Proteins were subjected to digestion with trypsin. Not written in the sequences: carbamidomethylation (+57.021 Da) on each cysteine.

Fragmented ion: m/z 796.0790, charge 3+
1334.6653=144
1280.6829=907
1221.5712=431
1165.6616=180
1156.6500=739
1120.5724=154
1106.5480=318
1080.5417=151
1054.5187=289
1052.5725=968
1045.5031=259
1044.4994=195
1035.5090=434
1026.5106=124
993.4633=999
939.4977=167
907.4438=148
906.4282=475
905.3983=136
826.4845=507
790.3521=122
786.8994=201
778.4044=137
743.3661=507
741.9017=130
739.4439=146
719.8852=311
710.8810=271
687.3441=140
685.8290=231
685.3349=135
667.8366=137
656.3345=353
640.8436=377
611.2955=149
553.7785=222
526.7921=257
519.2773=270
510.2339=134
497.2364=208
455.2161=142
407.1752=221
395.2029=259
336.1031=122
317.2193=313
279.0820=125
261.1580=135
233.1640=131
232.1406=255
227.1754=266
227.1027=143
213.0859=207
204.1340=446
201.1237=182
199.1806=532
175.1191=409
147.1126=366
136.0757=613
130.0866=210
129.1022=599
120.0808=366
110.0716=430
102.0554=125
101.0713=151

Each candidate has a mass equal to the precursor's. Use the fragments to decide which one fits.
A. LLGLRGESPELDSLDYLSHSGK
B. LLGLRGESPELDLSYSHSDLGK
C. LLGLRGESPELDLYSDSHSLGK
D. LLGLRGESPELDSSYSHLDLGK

It is B, LLGLRGESPELDLSYSHSDLGK.

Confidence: 99%
What each peak is:
* 993.4633 = y9
* 1052.5725 = b10
* 1280.6829 = b12
* 136.0757 = Imm-Y
* 129.1022 = y1-H2O
* 199.1806 = a2
* 743.3661 = y7
* 826.4845 = b8
* 906.4282 = y8
* 204.1340 = y2
* 1035.5090 = b19²⁺
* 1221.5712 = y11
* 110.0716 = Imm-H
* 640.8436 = b12²⁺
* 147.1126 = y1
* 656.3345 = y6
* 1106.5480 = y10
* 317.2193 = y3
* 519.2773 = y5
* 227.1754 = b2
* 526.7921 = b10²⁺
* 553.7785 = y10²⁺
* 130.0866 = y1-NH3
* 497.2364 = y9²⁺
* 201.1237 = internal-LS
* 1165.6616 = b11
* 1120.5724 = b21²⁺
* 1080.5417 = y20²⁺
* 611.2955 = y11²⁺
* 739.4439 = b7
* 1334.6653 = y12
* 227.1027 = internal-PE
* 455.2161 = internal-PELD
* 667.8366 = y12²⁺
* 102.0554 = Imm-E
* 1026.5106 = b19-H2O²⁺